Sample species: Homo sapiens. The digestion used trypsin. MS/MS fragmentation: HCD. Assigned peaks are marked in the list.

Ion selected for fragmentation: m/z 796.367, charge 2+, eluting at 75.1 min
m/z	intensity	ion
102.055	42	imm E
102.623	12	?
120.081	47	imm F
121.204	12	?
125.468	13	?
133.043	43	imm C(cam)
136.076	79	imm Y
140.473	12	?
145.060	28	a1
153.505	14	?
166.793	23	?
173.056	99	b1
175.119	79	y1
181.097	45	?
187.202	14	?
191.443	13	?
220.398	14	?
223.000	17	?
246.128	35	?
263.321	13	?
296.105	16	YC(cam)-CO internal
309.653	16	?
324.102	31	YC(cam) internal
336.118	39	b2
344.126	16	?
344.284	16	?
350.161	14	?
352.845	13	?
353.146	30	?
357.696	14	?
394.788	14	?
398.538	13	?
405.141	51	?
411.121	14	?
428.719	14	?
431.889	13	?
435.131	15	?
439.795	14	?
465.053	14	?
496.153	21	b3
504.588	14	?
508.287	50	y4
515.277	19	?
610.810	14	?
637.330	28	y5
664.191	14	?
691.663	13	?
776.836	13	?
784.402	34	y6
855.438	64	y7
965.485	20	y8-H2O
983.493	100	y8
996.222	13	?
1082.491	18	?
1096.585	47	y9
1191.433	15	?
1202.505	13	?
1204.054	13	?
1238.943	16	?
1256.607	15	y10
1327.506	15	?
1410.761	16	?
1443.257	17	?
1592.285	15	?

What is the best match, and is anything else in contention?
(carb)-EYC(cam)IQAFESFVR
Certainty: confident

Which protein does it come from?
Cullin-associated NEDD8-dissociated protein 1 (CAND1, Q86VP6), residues 273 to 284.

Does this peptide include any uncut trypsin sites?
No missed cleavages.

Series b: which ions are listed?
b1, b2 and b3.

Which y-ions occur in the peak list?
y1, y4, y5, y6, y7, y8, y9 and y10.